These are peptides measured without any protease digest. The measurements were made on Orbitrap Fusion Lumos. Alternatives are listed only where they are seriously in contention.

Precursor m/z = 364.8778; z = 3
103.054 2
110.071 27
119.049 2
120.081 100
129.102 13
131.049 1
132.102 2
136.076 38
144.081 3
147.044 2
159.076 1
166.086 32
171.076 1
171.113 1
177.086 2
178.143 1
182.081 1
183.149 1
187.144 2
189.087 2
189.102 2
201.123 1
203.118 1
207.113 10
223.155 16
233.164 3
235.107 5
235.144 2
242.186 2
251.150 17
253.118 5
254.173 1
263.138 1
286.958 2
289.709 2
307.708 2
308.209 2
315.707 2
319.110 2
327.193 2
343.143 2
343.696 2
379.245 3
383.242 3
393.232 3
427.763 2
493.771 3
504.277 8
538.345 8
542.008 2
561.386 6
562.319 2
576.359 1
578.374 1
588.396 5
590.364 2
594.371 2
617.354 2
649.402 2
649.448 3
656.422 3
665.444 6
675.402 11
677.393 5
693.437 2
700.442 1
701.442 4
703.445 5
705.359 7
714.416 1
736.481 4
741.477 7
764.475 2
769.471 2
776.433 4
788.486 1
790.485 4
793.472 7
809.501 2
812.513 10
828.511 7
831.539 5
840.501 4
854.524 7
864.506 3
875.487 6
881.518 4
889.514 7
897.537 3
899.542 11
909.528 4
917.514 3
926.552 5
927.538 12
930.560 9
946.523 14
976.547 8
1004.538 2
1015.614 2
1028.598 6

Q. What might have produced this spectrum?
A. HLKKVYASF
Estimated probability: 99%
Competing matches: none

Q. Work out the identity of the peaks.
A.
110.071	H immonium
120.081	F immonium
136.076	Y immonium
159.076	int(AS)
166.086	y1
223.155	a2
235.107	y2-H2O
235.144	int(VY-CO)
242.186	int(LK)
251.150	b2
253.118	y2
254.173	b4 2+
263.138	int(VY)
379.245	b3
588.396	b5-H2O
741.477	a6
769.471	b6
812.513	a7
840.501	b7
899.542	a8
909.528	b8-H2O
927.538	b8

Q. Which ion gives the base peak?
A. It is F immonium at m/z 120.081: the immonium ion of phenylalanine.